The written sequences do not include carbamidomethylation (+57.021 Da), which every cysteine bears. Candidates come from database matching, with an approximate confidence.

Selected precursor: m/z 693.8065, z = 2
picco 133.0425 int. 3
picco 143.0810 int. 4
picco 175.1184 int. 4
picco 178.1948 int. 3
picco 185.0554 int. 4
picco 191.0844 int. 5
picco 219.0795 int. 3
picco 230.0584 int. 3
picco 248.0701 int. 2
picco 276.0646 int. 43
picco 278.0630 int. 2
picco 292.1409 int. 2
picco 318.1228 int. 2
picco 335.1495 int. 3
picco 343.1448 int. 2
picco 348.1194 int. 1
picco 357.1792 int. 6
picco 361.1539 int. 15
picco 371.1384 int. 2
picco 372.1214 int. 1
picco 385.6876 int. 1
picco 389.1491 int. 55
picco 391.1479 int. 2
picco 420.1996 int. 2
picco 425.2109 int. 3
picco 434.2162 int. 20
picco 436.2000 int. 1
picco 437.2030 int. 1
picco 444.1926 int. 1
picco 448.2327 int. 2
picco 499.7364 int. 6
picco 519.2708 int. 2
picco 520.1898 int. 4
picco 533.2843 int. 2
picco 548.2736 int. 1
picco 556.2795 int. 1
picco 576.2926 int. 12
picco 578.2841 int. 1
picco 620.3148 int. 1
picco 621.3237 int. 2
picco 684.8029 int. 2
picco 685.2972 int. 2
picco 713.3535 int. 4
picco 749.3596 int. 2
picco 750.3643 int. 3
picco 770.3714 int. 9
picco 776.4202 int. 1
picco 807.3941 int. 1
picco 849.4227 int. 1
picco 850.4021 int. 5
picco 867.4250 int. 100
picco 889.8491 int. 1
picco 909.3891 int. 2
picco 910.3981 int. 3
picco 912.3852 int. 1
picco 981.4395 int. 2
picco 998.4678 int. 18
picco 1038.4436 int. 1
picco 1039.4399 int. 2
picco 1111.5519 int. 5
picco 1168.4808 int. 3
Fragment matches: y1 at 175.12 | y2 at 335.15 | y3 at 448.23 | y4 at 519.27 | y5 at 576.29 | y6 at 713.35 | y6 2+ at 357.18 | y7 at 770.37 | y7 2+ at 385.69 | y8 at 867.43 | y8 2+ at 434.22 | y9 at 998.47 | y9 2+ at 499.74 | y10 at 1111.55 | y10 2+ at 556.28 | b2 at 276.06 | b3 at 389.15 | b4 at 520.19 | y2-NH3 at 318.12 | y8-NH3 at 850.40 | y9-NH3 at 981.44 | b3-H2O at 371.14 | a1 at 133.04 | a2 at 248.07 | a3 at 361.15 | parent-H2O 2+ at 684.80 | parent-NH3 2+ at 685.30 | internal-PGH at 292.14 | internal-PGHGA at 420.20 | internal-PGHGAI at 533.28
Top hit: CDIMPGHGAICR [almost certain]
Modified residues: only the fixed ones; Formula: C55H91N19O17S3; Precursor mass error: -1.3 ppm; Intensity explained: 84%; Backbone bonds with an ion: 10 of 11; Protein's organism: Homo sapiens; Measured neutral mass: 1385.598 Da; Order not shown by the fragments: C1-D2

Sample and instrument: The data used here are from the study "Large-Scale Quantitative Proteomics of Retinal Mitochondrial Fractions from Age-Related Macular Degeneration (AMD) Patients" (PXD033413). The sample originates from Homo sapiens. Sample details: material: retinal pigment epithelium, organelle-enriched fraction; clinical group: early AMD (Minnesota Grading System stage 2). Proteins were proteolysed with trypsin. Mass spectrometer: Orbitrap Fusion Lumos.